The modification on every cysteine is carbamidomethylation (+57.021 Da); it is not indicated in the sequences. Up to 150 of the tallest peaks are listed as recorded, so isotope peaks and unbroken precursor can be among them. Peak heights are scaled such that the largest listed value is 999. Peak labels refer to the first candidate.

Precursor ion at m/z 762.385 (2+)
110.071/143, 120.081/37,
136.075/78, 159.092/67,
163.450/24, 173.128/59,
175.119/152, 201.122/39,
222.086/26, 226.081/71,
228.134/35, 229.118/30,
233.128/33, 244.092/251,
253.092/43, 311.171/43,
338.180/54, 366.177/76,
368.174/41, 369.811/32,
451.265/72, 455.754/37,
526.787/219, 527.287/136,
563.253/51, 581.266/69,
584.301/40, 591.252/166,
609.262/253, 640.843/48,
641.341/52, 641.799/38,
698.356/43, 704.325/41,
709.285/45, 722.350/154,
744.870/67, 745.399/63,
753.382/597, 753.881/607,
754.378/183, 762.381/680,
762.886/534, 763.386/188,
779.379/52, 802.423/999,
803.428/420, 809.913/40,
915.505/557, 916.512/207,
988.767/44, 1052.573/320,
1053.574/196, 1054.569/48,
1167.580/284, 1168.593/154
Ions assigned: 175.12 [y1], 338.18 [y2], 451.27 [y3], 745.40 [y5], 802.42 [y6], 915.51 [y7], 1052.57 [y8], 526.79 [y8^2+], 1167.58 [y9], 584.30 [y9^2+], 640.84 [y10^2+], 244.09 [b2], 609.26 [b5], 722.35 [b6], 779.38 [b7], 226.08 [b2-H2O], 591.25 [b5-H2O], 704.33 [b6-H2O], 581.27 [a5], 753.38 [precursor-H2O^2+], 753.88 [precursor-NH3^2+], 762.38 [precursor^2+], 201.12 [int. ID-CO], 228.13 [int. NI], 229.12 [int. ID], 253.09 [int. DH], 366.18 [int. IDH], 110.07 [H immonium], 120.08 [F immonium], 136.08 [Y immonium], 527.29 [y8^2+ iso1], 641.34 [y10^2+ iso1], 754.38 [precursor-NH3^2+ iso1], 762.89 [precursor^2+ iso1], 763.39 [precursor^2+ iso2], 803.43 [y6 iso1], 916.51 [y7 iso1], 1053.57 [y8 iso1], 1054.57 [y8 iso2], 1168.59 [y9 iso1]
Rank 1: ENIDHLGFFIYR
Estimated probability: 99%
Other contenders: nothing close
Modified residues: none; Chemical formula: C72H102N18O19; Bond coverage: 9 of 11; Protein match: Integral membrane protein 2B (ITM2B, Q9Y287); Protein positions: 210-221; Organism: Homo sapiens; Residues the ladder does not order: E1-N2

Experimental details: The biological source of the sample is Homo sapiens. Fragmentation method: HCD.